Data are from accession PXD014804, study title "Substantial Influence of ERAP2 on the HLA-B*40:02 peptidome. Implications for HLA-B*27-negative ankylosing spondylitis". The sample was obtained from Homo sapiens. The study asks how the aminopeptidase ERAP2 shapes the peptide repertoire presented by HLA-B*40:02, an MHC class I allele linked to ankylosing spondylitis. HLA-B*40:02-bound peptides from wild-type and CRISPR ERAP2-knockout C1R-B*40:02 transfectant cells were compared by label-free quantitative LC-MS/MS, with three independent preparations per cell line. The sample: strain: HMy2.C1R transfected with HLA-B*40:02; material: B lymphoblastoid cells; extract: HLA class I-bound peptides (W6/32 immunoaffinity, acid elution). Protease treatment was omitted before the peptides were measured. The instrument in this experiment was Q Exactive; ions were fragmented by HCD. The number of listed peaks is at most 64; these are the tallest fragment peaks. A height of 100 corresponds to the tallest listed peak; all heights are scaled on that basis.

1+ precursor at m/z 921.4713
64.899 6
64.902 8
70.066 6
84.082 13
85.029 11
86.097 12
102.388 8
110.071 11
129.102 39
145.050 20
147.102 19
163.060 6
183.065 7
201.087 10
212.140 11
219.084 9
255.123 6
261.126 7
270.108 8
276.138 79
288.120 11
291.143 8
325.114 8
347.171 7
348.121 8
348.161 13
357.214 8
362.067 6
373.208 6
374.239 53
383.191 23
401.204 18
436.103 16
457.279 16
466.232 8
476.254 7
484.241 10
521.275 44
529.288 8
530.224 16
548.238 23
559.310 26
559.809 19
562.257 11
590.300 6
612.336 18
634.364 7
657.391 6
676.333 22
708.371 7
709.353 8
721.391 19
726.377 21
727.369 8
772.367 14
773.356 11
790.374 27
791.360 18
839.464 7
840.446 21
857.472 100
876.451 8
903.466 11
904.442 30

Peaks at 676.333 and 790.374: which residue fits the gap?
Delta = 114.041; match: asparagine (N) (residue mass 114.043).

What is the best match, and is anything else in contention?
AESIM[+15.9949]KNL 99%

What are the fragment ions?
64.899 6 ?
64.902 8 ?
70.066 6 ?
84.082 13 K-NH3 immonium
85.029 11 ?
86.097 12 L/I immonium
102.388 8 ?
110.071 11 ?
129.102 39 ?
145.050 20 ?
147.102 19 ?
163.060 6 ?
183.065 7 ?
201.087 10 b2
212.140 11 ?
219.084 9 ?
255.123 6 ?
261.126 7 ?
270.108 8 ?
276.138 79 ?
288.120 11 b3
291.143 8 ?
325.114 8 ?
347.171 7 ?
348.121 8 ?
348.161 13 internal SIM[+15.9949]
357.214 8 ?
362.067 6 ?
373.208 6 a4
374.239 53 y3
383.191 23 b4-H2O
401.204 18 b4
436.103 16 ?
457.279 16 y4-CH4SO
466.232 8 ?
476.254 7 internal SIM[+15.9949]K
484.241 10 b5-CH4SO
521.275 44 y4
529.288 8 ?
530.224 16 b5-H2O
548.238 23 b5
559.310 26 ?
559.809 19 ?
562.257 11 ?
590.300 6 ?
612.336 18 b6-CH4SO
634.364 7 y5
657.391 6 y6-CH4SO
676.333 22 b6
708.371 7 ?
709.353 8 ?
721.391 19 y6
726.377 21 b7-CH4SO
727.369 8 ?
772.367 14 b7-H2O
773.356 11 b7-NH3
790.374 27 b7
791.360 18 ?
839.464 7 ?
840.446 21 ?
857.472 100 prec-CH4SO
876.451 8 ?
903.466 11 prec-H2O
904.442 30 prec-NH3

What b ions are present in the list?
b2, b3, b4, b5, b6 and b7.

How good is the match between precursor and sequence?
Calculated m/z: 921.4710; error: +0.3 ppm.

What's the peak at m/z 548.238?
The peak at m/z 548.238 is the ion b5, which here means the first 5 residues (AESIM), charge 1+.

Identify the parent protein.
L-lactate dehydrogenase A chain (LDHA, P00338), residues 260 to 267.